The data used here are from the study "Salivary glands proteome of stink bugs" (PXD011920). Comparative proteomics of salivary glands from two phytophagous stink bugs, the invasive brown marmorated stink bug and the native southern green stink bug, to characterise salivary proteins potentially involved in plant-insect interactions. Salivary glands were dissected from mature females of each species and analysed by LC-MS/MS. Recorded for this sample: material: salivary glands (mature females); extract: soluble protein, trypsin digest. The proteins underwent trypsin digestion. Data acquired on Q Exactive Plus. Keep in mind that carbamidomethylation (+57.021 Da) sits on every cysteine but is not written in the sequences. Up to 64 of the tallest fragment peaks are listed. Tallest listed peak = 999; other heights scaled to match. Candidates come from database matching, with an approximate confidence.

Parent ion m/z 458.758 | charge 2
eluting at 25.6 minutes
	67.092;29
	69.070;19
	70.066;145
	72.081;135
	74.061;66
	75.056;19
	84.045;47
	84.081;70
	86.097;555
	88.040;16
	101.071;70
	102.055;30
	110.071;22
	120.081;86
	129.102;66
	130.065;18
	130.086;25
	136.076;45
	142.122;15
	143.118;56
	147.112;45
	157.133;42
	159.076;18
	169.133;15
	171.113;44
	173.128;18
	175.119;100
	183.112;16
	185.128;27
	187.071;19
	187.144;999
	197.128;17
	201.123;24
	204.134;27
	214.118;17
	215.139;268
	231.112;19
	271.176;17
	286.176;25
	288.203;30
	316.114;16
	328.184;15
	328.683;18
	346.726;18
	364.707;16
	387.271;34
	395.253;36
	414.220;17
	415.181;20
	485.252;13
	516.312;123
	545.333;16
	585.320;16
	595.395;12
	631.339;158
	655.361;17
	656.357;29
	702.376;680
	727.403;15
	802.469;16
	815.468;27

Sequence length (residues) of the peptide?
The peptide has 8 residues.

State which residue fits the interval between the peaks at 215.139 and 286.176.
The gap is 71.037, which matches alanine (A), residue mass 71.037.

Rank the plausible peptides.
1. TLADQ[Deamidated]VIR (99%)

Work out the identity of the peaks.
y1 (175.119), y2 (288.203), y3 (387.271), y4 (516.312), y5 (631.339), y6 (702.376), y7 (815.468), b2 (215.139), b3 (286.176), y2-NH3 (271.176), b2-H2O (197.128), a1 (74.061), a2 (187.144), int. LA-CO (157.133), int. AD-CO (159.076), int. LA (185.128), int. AD (187.071), int. ADQ[Deamidated] (316.114), int. ADQ[Deamidated]V (415.181), Imm-V (72.081), Imm-L/I (86.097), Imm-D (88.040)

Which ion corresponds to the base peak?
Assignment for m/z 187.144: a2, i.e. the first 2 residues (TL), charge 1+, minus CO.